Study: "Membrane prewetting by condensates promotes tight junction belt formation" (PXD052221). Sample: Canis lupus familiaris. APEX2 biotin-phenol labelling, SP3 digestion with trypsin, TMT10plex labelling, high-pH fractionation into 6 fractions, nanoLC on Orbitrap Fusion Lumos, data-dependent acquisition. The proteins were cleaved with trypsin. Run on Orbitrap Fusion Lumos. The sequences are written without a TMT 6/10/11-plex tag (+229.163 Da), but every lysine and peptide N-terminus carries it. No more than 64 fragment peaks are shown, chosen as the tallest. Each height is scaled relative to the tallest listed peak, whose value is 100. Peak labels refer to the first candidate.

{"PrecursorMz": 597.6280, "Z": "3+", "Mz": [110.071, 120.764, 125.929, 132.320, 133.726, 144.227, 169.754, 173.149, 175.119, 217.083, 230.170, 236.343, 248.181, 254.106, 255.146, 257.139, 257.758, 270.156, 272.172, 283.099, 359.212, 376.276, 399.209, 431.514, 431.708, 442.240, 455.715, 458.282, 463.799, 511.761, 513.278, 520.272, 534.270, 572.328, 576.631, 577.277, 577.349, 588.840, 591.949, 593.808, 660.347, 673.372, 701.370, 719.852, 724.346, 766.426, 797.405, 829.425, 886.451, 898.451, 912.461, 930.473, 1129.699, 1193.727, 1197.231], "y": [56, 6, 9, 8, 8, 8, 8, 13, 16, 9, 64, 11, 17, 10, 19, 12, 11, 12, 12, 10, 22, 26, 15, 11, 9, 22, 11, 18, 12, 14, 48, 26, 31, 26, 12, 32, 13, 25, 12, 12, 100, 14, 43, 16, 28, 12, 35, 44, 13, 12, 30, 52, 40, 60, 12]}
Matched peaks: y1 +R at 175.119 | y2 +P at 272.172 | y5 +ASM(+15.99) at 577.277 | y6 +F at 724.346 | b1 +E at 359.212 | b2 +V at 458.282 | b3 +N at 572.328 | b4 +E at 701.370 | b5 +Q at 829.425 | b6 +T at 930.473 | b7++ +H at 534.270 | y2-NH3 at 255.146 | y4-CH4SO at 442.240 | y5-CH4SO at 513.278 | y6-CH4SO at 660.347 | y7-CH4SO at 797.405 | y8-CH4SO at 898.451 | b6-H2O at 912.461 | a4 at 673.372 | precursor-NH3+++ at 591.949 | imm H at 110.071 | cleaved tag at 230.170
Proposed sequence: EVNEQTHFASM(+15.99)PR 0.99
Modifications: oxidation on M11
Chemical formula: C73[13C]4H120N21[15N]O25S
Calculated monoisotopic mass: 1789.8620 Da
Protein match: NF-kappa-B-repressing factor (NKRF, A0A8C0SLH9)
Position in protein: 176-188
Precursor neutral mass: 1789.862 Da